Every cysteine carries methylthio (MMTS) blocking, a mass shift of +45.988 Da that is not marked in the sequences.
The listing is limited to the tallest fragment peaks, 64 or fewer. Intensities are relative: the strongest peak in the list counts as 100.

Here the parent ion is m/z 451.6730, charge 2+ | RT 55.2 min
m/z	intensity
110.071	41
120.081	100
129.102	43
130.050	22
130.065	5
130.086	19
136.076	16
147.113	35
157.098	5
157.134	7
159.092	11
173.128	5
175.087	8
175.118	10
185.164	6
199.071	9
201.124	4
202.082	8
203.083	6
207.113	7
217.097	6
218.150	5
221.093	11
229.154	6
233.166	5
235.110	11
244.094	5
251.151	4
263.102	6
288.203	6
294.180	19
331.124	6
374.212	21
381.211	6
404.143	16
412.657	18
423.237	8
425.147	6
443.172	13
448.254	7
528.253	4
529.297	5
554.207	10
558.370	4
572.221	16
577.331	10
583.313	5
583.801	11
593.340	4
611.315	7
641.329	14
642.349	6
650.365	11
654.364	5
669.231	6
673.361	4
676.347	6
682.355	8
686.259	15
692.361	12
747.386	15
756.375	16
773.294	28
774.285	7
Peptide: [Acetyl]-SSNECFK - 0.99
Chemical formula: C36H55N9O14S2; Calculated monoisotopic mass: 901.3310 Da; Precursor error: +0.5 ppm; Share of listed intensity explained: 44%; Bonds covered: 6 of 6; Observed mass: 901.331 Da; Stretches of unproven order: none
Explained peaks: 120.08 [imm(F)] | 129.10 [y1-H2O] | 147.11 [y1] | 773.29 [y6] | 130.05 [b1] | 130.09 [y1-NH3] | 294.18 [y2] | 572.22 [y4] | 686.26 [y5] | 443.17 [y3] | 554.21 [y4-H2O] | 199.07 [b2-H2O] | 669.23 [y5-NH3] | 331.12 [b3]

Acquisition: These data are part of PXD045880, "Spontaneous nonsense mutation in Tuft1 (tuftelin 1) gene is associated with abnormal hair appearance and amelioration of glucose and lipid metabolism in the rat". The sample was sourced from Rattus norvegicus. The study asks how a spontaneous nonsense mutation in the Tuft1 gene, found in the BXH6 recombinant inbred rat strain, affects glucose and lipid metabolism. Liver proteomes of four wild-type and four Tuft1 mutant BXH6 rats were compared by label-free DDA proteomics. Sample details: strain: BXH6 recombinant inbred; material: liver; genotype: wild type. Enzyme: trypsin. Spectra were acquired by HCD fragmentation; the instrument was Orbitrap Exploris 480.